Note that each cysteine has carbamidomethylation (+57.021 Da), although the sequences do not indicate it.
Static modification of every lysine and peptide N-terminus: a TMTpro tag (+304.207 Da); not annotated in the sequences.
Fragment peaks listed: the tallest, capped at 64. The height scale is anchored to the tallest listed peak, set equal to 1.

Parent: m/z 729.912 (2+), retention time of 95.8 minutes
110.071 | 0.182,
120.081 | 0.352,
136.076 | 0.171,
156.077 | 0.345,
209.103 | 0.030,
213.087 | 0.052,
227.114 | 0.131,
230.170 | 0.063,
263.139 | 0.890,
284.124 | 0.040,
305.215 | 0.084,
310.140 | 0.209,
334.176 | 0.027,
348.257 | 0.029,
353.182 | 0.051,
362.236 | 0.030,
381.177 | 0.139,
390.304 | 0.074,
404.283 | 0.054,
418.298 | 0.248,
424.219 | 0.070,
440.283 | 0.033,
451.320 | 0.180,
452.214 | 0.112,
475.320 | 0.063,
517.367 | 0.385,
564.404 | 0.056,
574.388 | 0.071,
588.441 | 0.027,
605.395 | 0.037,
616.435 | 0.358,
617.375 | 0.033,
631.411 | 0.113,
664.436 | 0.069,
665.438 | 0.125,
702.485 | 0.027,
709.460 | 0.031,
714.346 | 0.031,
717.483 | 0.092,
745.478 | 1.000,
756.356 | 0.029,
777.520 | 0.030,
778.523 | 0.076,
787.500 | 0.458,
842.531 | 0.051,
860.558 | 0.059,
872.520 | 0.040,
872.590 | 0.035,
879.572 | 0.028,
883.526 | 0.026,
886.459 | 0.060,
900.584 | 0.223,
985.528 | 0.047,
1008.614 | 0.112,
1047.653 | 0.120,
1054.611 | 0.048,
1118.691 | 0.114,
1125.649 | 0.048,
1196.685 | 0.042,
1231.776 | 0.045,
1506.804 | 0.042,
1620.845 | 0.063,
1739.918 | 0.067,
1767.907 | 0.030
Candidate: IVVEPPDAAPF (confidence 0.99)
Mods: only the fixed ones | Matched intensity: 54% | Precursor neutral mass: 1457.809 Da | Specificity: one end was not made by the enzyme | Order not shown by the fragments: P6-D7, P10-F11
Ions assigned: 263.139 -> y(2) | 334.176 -> y(3) | 714.346 -> y(7) | 418.298 -> b(1) | 517.367 -> b(2) | 616.435 -> b(3) | 745.478 -> b(4) | 842.531 -> b(5) | 1054.611 -> b(7) | 1125.649 -> b(8) | 1196.685 -> b(9) | 390.304 -> a(1) | 588.441 -> a(3) | 717.483 -> a(4) | 213.087 -> int(PD) | 284.124 -> int(PDA) | 310.140 -> int(PPD) | 381.177 -> int(PPDA) | 452.214 -> int(PPDAA) | 120.081 -> F immonium | 305.215 -> tag ion

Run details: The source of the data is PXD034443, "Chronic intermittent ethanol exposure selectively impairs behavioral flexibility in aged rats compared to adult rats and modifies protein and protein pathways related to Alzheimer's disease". Organism: Rattus norvegicus. Experimental condition: material: hippocampus; time: young adult (8 weeks old at start); tmt mix: ethanol gavage and water gavage rats; fraction: 22. Digestion of the proteins employed trypsin. Instrument for these spectra: Q Exactive HF.